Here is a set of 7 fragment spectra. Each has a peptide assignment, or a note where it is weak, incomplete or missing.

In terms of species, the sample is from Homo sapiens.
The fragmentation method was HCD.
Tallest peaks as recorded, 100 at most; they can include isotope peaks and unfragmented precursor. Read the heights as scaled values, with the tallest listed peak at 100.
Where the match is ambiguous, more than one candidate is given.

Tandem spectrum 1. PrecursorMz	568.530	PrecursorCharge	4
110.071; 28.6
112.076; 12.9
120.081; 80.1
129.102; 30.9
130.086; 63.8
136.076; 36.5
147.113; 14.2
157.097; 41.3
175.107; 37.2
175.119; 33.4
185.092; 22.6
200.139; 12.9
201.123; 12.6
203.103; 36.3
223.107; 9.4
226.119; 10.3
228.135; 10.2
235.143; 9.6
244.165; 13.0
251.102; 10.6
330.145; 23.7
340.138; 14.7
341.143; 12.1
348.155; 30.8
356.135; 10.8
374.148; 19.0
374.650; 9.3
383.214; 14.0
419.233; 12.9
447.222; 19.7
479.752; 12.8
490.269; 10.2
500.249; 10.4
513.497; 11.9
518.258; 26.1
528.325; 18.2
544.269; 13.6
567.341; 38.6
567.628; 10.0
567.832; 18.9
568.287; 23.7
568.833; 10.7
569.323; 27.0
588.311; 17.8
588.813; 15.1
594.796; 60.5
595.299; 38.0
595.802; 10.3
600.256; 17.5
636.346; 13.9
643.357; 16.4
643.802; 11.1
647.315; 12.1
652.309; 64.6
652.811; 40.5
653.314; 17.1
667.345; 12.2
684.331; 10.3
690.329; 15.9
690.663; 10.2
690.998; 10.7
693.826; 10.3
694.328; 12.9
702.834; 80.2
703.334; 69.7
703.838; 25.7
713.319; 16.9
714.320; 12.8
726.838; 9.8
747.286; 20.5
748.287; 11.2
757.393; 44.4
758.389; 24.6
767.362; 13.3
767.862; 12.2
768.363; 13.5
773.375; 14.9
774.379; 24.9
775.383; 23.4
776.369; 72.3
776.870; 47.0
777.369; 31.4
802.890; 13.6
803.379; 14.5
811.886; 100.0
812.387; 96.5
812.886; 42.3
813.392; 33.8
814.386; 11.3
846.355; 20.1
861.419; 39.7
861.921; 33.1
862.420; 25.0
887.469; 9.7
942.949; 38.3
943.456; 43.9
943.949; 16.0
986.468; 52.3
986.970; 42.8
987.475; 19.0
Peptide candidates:
#1 TTPSYVAFTDTERLIGDAAKN isolated at M+1 0.40
#2 TTPSYVAFTDTERLIGDAAKN[Deamidated] 0.10
Deamidation and a 13C precursor both add about 1 Da.
Labelled peaks (first sequence): Imm-F 120.081 | Imm-Y 136.076 | a2 175.107 | b2-H2O 185.092 | b2 203.103 | y5-H2O 500.249 | y5 518.258 | precursor++++ 568.287 | b13-NH3++ 726.838 | y15-NH3++ 802.890

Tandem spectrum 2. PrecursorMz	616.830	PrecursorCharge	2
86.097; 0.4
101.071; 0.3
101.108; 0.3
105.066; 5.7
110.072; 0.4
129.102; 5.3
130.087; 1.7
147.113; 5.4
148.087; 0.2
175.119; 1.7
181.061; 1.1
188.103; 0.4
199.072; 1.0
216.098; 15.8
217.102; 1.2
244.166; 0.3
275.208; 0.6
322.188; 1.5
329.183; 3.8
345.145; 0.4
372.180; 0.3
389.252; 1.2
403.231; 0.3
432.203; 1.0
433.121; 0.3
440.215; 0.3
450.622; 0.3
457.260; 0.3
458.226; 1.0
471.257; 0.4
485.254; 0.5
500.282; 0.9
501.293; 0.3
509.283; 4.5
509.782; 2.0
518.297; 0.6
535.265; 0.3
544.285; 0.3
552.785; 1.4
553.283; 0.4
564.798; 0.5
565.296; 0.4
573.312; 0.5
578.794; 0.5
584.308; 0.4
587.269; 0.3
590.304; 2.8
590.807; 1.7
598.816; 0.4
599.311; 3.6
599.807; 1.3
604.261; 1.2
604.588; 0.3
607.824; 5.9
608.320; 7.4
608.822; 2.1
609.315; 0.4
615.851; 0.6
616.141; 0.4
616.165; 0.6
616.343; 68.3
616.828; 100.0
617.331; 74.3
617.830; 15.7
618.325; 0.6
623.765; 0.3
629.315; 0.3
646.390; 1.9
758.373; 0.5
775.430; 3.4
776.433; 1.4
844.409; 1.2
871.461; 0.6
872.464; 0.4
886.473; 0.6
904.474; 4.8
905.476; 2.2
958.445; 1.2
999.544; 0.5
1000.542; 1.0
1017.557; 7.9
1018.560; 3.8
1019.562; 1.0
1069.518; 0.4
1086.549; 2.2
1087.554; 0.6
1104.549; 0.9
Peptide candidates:
#1 SQLEEKENKK 0.99
Labelled peaks: Imm-L/I 86.097 | Imm-Q 101.071 | Imm-K 101.108 | y1-H2O 129.102 | y1-NH3 130.087 | y1 147.113 | a2 188.103 | b2-NH3 199.072 | b2 216.098 | b2 iso1 217.102 | y2 275.208 | b3 329.183 | int. LEE 372.180 | y3 389.252 | b4-H2O 440.215 | b4 458.226 | y4-H2O 500.282 | y8++ 509.283 | y8++ iso1 509.782 | y4 518.297 | b9-NH3++ 535.265 | y9-NH3++ 564.798 | y9-NH3++ iso1 565.296 | y9++ 573.312 | b5 587.269 | precursor-H2O++ 607.824 | precursor-NH3++ 608.320 | precursor-NH3++ iso1 608.822 | precursor++ 616.828 | precursor++ iso1 617.331 | precursor++ iso2 617.830 | y5 646.390 | y6 775.430 | y6 iso1 776.433 | b7 844.409 | y7-H2O 886.473 | y7 904.474 | y7 iso1 905.476 | b8 958.445 | y8-H2O 999.544 | y8-NH3 1000.542 | y8 1017.557 | y8 iso1 1018.560 | y8 iso2 1019.562 | b9-NH3 1069.518 | b9 1086.549 | b9 iso1 1087.554

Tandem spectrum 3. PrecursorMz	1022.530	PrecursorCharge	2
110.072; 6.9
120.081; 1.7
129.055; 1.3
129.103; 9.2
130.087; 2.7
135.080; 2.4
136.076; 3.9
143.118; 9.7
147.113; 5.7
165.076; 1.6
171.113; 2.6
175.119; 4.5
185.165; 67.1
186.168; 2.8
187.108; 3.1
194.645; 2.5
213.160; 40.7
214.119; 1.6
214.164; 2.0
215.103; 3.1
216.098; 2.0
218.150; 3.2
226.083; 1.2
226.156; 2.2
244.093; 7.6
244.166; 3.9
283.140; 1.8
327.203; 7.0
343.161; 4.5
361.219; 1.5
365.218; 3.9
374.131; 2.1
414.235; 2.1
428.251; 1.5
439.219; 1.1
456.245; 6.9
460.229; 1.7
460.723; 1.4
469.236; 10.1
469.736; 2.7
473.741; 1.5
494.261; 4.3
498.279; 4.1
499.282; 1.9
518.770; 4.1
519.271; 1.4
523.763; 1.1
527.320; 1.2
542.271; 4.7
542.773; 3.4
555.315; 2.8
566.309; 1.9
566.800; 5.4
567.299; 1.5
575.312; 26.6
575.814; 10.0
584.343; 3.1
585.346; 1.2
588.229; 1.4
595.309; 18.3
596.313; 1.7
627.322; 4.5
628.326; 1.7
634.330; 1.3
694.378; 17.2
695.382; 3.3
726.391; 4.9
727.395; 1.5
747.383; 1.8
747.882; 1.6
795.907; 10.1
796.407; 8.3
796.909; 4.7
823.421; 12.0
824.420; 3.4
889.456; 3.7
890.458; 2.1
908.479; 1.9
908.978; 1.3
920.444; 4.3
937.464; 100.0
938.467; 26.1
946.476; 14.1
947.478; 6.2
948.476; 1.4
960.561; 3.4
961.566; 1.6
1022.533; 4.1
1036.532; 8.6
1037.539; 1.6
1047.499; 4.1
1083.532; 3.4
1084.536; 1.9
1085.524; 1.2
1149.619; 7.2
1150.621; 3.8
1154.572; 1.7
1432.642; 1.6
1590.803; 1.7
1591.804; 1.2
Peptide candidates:
#1 [Acetyl]-PFEDHVKLVNEVTEFAK 0.90
Labelled peaks: Imm-H 110.072 | Imm-F 120.081 | y1-H2O 129.103 | y1-NH3 130.087 | y1 147.113 | int. LV-CO 185.165 | int. LV-CO iso1 186.168 | int. LV 213.160 | int. VN 214.119 | int. LV iso1 214.164 | int. NE-CO 216.098 | y2 218.150 | int. NE-H2O 226.083 | int. NE 244.093 | int. LVN 327.203 | int. VNE 343.161 | y3 365.218 | int. LVNE 456.245 | y8-H2O++ 460.229 | y8-NH3++ 460.723 | y8++ 469.236 | y8++ iso1 469.736 | y4 494.261 | y9++ 518.770 | y9++ iso1 519.271 | y10-H2O++ 566.309 | y10-NH3++ 566.800 | y10-NH3++ iso1 567.299 | y10++ 575.312 | y10++ iso1 575.814 | y5 595.309 | y5 iso1 596.313 | y6 694.378 | y6 iso1 695.382 | y7 823.421 | y7 iso1 824.420 | y8-NH3 920.444 | y8 937.464 | y8 iso1 938.467 | y9 1036.532 | y9 iso1 1037.539 | y10 1149.619 | y10 iso1 1150.621

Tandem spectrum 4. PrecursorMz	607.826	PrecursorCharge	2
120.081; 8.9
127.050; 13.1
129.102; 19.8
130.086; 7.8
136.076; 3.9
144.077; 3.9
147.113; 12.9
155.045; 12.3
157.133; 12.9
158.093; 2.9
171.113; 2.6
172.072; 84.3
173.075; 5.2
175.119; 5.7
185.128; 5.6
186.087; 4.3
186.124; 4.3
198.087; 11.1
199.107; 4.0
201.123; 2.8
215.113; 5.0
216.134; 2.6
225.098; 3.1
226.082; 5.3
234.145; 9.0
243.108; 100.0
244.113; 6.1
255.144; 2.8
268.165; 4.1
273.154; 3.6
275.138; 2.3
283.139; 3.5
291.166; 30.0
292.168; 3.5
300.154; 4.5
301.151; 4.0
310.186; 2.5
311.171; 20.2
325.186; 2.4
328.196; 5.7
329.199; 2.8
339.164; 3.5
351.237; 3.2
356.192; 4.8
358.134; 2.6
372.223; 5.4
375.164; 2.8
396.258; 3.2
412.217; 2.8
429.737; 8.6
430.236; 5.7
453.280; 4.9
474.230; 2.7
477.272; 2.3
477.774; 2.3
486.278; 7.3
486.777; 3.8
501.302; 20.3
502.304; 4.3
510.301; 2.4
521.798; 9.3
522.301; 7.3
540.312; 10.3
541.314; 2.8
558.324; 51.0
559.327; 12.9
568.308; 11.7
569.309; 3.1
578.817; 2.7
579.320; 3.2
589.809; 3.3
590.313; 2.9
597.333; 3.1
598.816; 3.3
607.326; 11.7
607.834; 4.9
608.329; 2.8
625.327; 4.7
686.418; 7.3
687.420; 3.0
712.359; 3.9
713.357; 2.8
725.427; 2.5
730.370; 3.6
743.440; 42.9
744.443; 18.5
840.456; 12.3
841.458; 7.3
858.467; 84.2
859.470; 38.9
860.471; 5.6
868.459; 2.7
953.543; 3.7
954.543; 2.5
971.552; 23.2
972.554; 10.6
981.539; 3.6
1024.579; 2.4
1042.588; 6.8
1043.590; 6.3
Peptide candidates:
#1 GNAIDGKGPIGSK isolated at M+1 0.90
Labelled peaks: y1-H2O 129.102 | y1-NH3 130.086 | a2 144.077 | y1 147.113 | b2-NH3 155.045 | int. AI-CO 157.133 | int. NA-CO 158.093 | int. IG 171.113 | b2 172.072 | b2 iso1 173.075 | int. AI 185.128 | int. NA 186.087 | int. GK 186.124 | a3 215.113 | y2-H2O 216.134 | b3-H2O 225.098 | b3-NH3 226.082 | y2 234.145 | b3 243.108 | b3 iso1 244.113 | int. GPI 268.165 | y3-H2O 273.154 | y3 291.166 | y3 iso1 292.168 | int. AID 300.154 | int. DGK 301.151 | int. GPIG 325.186 | a4 328.196 | a4 iso1 329.199 | b4-NH3 339.164 | b4 356.192 | y8++ 372.223 | int. KGPI 396.258 | y9++ 429.737 | y9++ iso1 430.236 | y10-H2O++ 477.272 | y10-H2O++ iso1 477.774 | y10++ 486.278 | y10++ iso1 486.777 | y5 501.302 | y5 iso1 502.304 | y11++ 521.798 | y11++ iso1 522.301 | y6-H2O 540.312 | y6-H2O iso1 541.314 | y6 558.324 | y6 iso1 559.327 | y12++ 578.817 | y12++ iso1 579.320 | precursor-NH3++ 598.816 | precursor++ 607.326 | precursor++ iso1 607.834 | y7 686.418 | y7 iso1 687.420 | y8-H2O 725.427 | y8 743.440 | y8 iso1 744.443 | y9-H2O 840.456 | y9-H2O iso1 841.458 | y9 858.467 | y9 iso1 859.470 | y9 iso2 860.471 | y10-H2O 953.543 | y10-H2O iso1 954.543 | y10 971.552 | y10 iso1 972.554 | y11-H2O 1024.579 | y11 1042.588 | y11 iso1 1043.590

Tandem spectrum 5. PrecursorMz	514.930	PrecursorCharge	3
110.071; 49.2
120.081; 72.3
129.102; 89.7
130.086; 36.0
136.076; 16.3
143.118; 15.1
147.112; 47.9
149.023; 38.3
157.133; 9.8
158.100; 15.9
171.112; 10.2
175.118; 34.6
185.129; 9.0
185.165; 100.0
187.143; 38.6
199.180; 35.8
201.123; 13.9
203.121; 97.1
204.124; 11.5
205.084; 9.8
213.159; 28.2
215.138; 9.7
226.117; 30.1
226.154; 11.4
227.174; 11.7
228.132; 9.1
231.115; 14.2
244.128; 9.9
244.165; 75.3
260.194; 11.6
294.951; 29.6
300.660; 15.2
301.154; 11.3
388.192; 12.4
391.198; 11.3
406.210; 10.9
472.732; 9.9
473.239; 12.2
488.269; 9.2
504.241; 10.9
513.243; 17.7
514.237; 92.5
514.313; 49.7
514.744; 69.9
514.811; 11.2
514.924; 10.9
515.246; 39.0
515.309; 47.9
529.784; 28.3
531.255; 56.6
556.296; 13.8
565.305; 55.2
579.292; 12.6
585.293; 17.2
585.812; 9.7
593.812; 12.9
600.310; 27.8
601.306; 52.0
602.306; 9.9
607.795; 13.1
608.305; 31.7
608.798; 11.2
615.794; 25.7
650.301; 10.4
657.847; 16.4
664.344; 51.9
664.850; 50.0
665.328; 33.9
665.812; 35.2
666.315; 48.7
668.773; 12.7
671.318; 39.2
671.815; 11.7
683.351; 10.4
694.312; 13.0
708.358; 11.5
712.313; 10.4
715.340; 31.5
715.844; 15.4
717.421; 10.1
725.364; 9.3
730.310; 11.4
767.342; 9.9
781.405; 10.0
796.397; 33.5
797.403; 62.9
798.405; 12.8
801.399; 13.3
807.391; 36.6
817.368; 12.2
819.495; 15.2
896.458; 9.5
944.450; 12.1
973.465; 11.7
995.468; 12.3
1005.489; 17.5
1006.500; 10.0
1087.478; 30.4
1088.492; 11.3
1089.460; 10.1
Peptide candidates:
#1 IVDKDFSHPQ[Deamidated]MPK 0.90
Labelled peaks: Imm-H 110.071 | Imm-F 120.081 | y1-H2O 129.102 | y1-NH3 130.086 | y1 147.112 | a2 185.165 | b2 213.159 | y2-H2O 226.154 | y2 244.165 | y5++ 301.154 | int. KDF 391.198 | y4 504.241 | precursor+++ 514.924 | y5 601.306 | y5 iso1 602.306 | y10++ 608.305 | b11++ 650.301 | y11++ 665.812 | y11++ iso1 666.315 | y12++ 715.340 | y12++ iso1 715.844 | y7-H2O 807.391 | y9 1087.478

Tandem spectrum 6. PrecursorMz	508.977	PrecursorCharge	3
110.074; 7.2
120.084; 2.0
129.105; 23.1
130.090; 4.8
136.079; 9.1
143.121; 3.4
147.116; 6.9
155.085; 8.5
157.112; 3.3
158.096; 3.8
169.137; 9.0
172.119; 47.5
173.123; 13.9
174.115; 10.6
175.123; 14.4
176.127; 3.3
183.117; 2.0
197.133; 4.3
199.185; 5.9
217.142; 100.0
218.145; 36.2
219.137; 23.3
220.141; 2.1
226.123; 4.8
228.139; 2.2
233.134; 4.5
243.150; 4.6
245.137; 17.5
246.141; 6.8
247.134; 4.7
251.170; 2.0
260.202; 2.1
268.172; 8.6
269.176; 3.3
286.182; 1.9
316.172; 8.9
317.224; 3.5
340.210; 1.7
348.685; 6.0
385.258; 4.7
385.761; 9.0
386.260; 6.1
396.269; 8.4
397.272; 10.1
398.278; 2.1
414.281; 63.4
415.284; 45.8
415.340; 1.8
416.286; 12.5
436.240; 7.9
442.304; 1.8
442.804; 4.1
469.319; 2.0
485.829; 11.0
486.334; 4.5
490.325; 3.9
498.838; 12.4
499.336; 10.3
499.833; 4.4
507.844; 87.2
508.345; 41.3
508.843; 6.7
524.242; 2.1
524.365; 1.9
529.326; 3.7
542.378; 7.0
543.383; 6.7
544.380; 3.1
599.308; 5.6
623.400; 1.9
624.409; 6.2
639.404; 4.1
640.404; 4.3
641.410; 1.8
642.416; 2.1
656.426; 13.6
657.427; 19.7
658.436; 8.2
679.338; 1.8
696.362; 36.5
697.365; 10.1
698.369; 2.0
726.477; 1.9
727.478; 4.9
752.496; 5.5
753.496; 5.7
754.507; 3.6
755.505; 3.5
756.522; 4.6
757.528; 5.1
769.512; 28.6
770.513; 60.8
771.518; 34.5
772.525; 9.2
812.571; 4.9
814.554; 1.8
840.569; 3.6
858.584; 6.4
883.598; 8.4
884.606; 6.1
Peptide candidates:
#1 RLLEMILNKPGLK 0.60
Labelled peaks: y3 317.224

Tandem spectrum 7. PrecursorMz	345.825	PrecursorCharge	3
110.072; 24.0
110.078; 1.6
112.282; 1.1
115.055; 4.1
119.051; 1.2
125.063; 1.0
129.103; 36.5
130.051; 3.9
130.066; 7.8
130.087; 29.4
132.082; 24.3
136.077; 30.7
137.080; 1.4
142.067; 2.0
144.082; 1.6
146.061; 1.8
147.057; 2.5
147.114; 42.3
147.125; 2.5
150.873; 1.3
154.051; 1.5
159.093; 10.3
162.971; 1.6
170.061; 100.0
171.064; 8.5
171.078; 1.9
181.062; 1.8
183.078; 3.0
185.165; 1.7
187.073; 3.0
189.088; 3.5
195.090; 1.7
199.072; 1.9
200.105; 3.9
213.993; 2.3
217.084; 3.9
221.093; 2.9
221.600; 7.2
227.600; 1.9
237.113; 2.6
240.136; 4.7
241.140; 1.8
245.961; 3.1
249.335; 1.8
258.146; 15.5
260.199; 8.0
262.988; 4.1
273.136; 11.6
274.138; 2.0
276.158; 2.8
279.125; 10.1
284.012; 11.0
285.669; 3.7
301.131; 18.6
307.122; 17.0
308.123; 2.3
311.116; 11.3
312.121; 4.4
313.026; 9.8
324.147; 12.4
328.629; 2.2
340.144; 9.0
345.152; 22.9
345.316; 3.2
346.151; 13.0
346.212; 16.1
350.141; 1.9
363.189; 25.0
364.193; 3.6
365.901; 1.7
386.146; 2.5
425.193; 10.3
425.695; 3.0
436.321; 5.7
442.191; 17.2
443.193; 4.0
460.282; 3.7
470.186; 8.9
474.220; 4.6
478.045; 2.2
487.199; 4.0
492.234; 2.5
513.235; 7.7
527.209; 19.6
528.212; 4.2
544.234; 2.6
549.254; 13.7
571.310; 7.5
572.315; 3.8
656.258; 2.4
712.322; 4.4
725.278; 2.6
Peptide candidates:
#1 WHYGESEK 0.99
Labelled peaks: Imm-H 110.072 | y1-H2O 129.103 | y2-NH3++ 130.066 | y1-NH3 130.087 | Imm-Y 136.077 | Imm-Y iso1 137.080 | y1 147.114 | Imm-W 159.093 | y2-H2O 258.146 | y2 276.158 | b2 324.147 | precursor-NH3+++ 340.144 | y3 363.189 | y3 iso1 364.193 | y7++ 425.193 | y7++ iso1 425.695 | y4-H2O 474.220 | int. HYGE 487.199 | y4 492.234 | b4 544.234 | y5 549.254 | y6 712.322